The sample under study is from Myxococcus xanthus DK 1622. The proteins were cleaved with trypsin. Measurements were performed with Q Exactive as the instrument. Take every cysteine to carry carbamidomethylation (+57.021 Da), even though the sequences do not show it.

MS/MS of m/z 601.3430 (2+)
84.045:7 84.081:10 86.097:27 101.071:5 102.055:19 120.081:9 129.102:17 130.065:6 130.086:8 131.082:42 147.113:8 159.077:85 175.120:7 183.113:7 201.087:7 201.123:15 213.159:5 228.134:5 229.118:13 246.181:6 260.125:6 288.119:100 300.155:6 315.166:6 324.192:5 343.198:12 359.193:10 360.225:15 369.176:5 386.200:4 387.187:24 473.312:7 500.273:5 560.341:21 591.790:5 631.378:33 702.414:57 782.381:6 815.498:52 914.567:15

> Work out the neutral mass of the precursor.
With 1.00728 as the proton mass, (m/z − 1.00728) × 2 = 1200.671 Da.

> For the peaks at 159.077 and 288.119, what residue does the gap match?
Observed 129.042, residue mass 129.043, matched to glutamate (E).

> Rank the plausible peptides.
SAEVLAASLNVK [high, 99%]

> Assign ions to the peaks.
y1 at 147.113 | y2 at 246.181 | y3 at 360.225 | y4 at 473.312 | y5 at 560.341 | y6 at 631.378 | y7 at 702.414 | y8 at 815.498 | y9 at 914.567 | b2 at 159.077 | b3 at 288.119 | b4 at 387.187 | b5 at 500.273 | y1-18 at 129.102 | y1-17 at 130.086 | y3-17 at 343.198 | b4-18 at 369.176 | a2 at 131.082 | a3 at 260.125 | a4 at 359.193 | internal SL-18 at 183.113 | internal AE at 201.087 | internal SL at 201.123 | internal VL at 213.159 | internal LN at 228.134 | internal EV at 229.118 | internal AEV at 300.155 | internal SLN at 315.166 | E-18 immonium at 84.045 | K-17 immonium at 84.081 | L/I immonium at 86.097 | E immonium at 102.055